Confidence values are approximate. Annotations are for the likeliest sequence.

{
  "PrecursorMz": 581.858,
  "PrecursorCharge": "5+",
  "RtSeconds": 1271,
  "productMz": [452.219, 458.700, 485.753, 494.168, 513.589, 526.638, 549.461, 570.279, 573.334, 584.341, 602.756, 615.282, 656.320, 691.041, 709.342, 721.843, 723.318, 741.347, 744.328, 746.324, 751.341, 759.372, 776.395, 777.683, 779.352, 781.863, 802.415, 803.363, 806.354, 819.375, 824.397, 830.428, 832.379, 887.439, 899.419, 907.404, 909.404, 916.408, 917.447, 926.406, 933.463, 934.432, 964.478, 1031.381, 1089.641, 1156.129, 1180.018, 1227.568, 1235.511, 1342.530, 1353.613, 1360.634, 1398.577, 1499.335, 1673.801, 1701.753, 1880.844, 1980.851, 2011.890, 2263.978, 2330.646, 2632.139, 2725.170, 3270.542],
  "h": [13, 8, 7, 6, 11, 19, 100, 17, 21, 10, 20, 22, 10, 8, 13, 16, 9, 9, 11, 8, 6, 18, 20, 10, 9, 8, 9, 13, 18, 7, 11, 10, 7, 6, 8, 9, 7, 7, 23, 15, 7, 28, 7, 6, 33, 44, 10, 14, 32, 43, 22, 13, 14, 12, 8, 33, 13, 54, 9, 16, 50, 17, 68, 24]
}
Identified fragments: y3 at 452.219; y4 at 615.282; y5 at 744.328; y6 at 907.404; y9 at 1235.511; y10 at 1398.577; y12 at 1701.753; y18+++ at 824.397; b7 at 926.406; b9++ at 602.756; b10 at 1360.634; b18++ at 1227.568; y20-NH3 at 2725.170; b7-NH3 at 909.404; b14-H2O++ at 933.463; b15-H2O at 1980.851; b20-H2O++ at 1353.613
Candidate: YDRYRGDYDRFYGRDYEYNRY
Reliability: 0.99
Modifications: none | Calculated mass: 2904.2641 Da | Matched intensity: 32% | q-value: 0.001 | Source protein: Heterogeneous nuclear ribonucleoprotein U-like protein 2 (HNRNPUL2, Q1KMD3) | Location: 691-711 | Organism: Homo sapiens | Measured neutral mass: 2904.254 Da | Residues the ladder does not order: Y1-R3, Y4-D7, Y8-D9, G13-D15, N19-Y21

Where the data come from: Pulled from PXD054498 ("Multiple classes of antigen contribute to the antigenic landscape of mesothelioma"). Sample from Homo sapiens. Experimental condition: material: pleural effusion cells; clinical group: epithelioid malignant pleural mesothelioma; extract: HLA class I peptides (W6/32 immunoprecipitation). No protease was added before measurement. Acquisition instrument: Bruker Daltonics timsTOF series.